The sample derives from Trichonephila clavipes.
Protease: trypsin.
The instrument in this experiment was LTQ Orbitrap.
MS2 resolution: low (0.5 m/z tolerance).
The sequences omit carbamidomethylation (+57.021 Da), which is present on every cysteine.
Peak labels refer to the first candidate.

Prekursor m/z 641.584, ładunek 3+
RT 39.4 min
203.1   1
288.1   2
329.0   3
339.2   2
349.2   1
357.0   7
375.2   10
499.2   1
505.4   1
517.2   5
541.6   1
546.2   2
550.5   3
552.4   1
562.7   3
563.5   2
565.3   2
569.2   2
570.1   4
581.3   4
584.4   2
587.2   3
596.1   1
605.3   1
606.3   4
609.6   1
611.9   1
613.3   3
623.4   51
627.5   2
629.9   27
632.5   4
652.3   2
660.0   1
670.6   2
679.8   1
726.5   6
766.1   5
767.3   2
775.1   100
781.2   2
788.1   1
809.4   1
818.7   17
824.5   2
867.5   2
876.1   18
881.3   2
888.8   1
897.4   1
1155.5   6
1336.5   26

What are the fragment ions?
357.0: b4-H2O; 375.2: b4; 517.2: y15^3; 546.2: y16^3; 550.5: b11^2; 562.7: y11^2; 569.2: b6-H2O; 587.2: b6; 627.5: b13-H2O^2; 652.3: y6; 726.5: y14^2; 775.1: y15^2; 818.7: y16^2; 876.1: y17^2; 881.3: y9; 1336.5: y13

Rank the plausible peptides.
  GDDSPDPDDKGGDSTDSDK: 0.99

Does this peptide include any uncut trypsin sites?
1 found, after K10.

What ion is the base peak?
m/z 775.1 corresponds to y15^2, i.e. the last 15 residues (PDPDDKGGDSTDSDK), charge 2+.

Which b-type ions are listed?
b4, b6 and b11.